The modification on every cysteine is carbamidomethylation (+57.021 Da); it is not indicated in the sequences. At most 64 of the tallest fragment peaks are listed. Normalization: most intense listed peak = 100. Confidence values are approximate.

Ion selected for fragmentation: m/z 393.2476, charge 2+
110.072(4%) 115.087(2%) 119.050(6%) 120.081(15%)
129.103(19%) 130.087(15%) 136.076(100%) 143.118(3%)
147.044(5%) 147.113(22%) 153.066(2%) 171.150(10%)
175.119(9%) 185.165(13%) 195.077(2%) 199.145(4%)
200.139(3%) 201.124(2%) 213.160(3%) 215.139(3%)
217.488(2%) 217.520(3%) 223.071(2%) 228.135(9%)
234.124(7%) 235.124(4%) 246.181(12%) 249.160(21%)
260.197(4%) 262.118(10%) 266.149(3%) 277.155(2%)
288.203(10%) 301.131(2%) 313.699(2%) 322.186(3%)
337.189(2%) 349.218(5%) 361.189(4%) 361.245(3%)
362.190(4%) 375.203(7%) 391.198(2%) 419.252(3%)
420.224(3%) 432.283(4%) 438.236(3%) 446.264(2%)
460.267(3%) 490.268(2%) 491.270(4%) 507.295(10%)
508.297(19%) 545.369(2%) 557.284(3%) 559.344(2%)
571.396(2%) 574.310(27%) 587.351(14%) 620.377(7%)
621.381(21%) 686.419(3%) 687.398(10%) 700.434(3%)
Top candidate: VVALDLR 90%
Calculated monoisotopic mass: 784.4807 Da; Precursor error: -0.1 ppm; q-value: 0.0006; Organism: Homo sapiens; Observed mass: 784.481 Da; Order taken from the database: A3-D5
Annotation: 171.150: a2 | 175.119: y1 | 199.145: b2 | 288.203: y2 | 587.351: y5 | 686.419: y6

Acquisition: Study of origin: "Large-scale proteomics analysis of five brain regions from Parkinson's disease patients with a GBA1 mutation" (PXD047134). Sample organism: Homo sapiens. Sample details: material: brain tissue; clinical group: idiopathic Parkinson's disease. Digested with trypsin. Acquisition: HCD on Q Exactive HF.